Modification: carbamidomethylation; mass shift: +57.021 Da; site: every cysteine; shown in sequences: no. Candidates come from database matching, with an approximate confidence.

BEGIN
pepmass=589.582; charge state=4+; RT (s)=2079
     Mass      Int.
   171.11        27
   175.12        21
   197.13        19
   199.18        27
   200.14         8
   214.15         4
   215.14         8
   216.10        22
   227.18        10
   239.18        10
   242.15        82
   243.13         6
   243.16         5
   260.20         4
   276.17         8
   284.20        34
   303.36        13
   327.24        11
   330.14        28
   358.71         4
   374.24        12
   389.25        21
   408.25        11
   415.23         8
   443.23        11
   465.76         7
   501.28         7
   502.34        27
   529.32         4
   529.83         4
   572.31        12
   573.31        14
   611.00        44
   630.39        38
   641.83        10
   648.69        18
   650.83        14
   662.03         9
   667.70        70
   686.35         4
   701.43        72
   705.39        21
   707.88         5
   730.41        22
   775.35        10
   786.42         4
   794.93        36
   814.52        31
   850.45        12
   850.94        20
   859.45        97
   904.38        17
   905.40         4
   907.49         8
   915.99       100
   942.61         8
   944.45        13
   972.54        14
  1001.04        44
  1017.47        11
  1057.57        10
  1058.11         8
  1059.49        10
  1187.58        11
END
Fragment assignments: y1 = 175.12; y2 = 276.17; y3 = 389.25; y4 = 502.34; y5 = 630.39; y6 = 701.43; y7 = 814.52; y8 = 942.61; y9(2+) = 529.32; y12(2+) = 730.41; y13(2+) = 794.93; y14(2+) = 859.45; y14(3+) = 573.31; y15(2+) = 915.99; y15(3+) = 611.00; y16(2+) = 972.54; y16(3+) = 648.69; y17(2+) = 1001.04; y17(3+) = 667.70; y18(3+) = 705.39; b3 = 242.15; y4-17(2+) = 243.16; y13-17(2+) = 786.42; y14-18(2+) = 850.45; y14-17(2+) = 850.94; a3 = 214.15; int(GL) = 171.11; int(IT-18) = 197.13; int(LL-28) = 199.18; int(IT) = 215.14; int(LL) = 227.18; int(GLL) = 284.20
Call: AGLLGLLEEMRDDKLAQLITR
Confidence in the match: almost certain
Modified residues: none
Molecular formula: C102H179N29O32S
Taxon: Homo sapiens
Neutral mass: 2354.299 Da
Stretches of unproven order: A1-L3, M10-D12

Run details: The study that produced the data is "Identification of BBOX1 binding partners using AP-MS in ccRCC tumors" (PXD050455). Sample from Homo sapiens. Recorded for this sample: material: cell-derived xenograft tumor; extract: HA-agarose immunoprecipitate, tryptic digest. Enzymatic digestion was performed using trypsin. The instrument was Q Exactive HF, and the fragmentation method was HCD.